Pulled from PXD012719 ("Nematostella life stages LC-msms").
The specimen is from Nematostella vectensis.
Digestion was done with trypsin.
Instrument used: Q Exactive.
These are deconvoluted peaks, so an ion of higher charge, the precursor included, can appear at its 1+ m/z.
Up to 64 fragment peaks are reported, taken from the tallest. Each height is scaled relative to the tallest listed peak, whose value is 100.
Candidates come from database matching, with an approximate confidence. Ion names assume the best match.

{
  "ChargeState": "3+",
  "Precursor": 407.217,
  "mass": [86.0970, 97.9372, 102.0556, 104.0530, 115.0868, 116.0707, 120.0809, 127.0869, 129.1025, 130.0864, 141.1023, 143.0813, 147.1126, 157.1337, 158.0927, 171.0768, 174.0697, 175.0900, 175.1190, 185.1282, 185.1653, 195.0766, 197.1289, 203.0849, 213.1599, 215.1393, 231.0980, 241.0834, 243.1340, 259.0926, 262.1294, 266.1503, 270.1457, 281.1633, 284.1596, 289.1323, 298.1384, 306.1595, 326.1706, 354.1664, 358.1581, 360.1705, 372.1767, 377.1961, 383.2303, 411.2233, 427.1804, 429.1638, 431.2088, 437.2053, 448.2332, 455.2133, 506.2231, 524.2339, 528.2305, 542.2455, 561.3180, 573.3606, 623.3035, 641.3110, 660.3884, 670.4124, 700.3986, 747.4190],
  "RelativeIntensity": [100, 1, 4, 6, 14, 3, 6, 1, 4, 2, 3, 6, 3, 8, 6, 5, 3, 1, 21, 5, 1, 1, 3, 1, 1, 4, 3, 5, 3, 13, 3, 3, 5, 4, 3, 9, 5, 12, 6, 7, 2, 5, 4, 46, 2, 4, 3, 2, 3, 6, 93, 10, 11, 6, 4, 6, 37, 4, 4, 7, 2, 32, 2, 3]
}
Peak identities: imm(L/I) 86.0970; a1 102.0556; imm(M) 104.0530; internal-AA-CO 115.0868; internal-AA 143.0813; internal-LA-CO 157.1337; y1-NH3 158.0927; internal-AM-CO 175.0900; y1 175.1190; internal-LA 185.1282; internal-VL-CO 185.1653; internal-IT-H2O 197.1289; internal-AM 203.0849; internal-VL 213.1599; internal-IT 215.1393; a2 231.0980; b2-H2O 241.0834; internal-EI 243.1340; b2 259.0926; y5++ 281.1633; y2-NH3 289.1323; y2 306.1595; b3-H2O 354.1664; y3-NH3 360.1705; b3 372.1767; y3 377.1961; y4-NH3 431.2088; y4 448.2332; b4-H2O 455.2133; b5-H2O 542.2455; y5 561.3180; b6-H2O 641.3110; y6 660.3884; y7 747.4190
ID: EEITSVLAAMR
ID confidence: 0.99
Other candidates: -
PTMs: none | Theoretical neutral mass: 1218.6278 Da | Bonds covered: 9 of 10 | Protein match: 60S ribosomal protein L36 (NEMVEDRAFT_v1g191823, A7SNU0) | Location: 88-98 | Observed mass: 1218.629 Da | Residues whose order the peaks leave open: none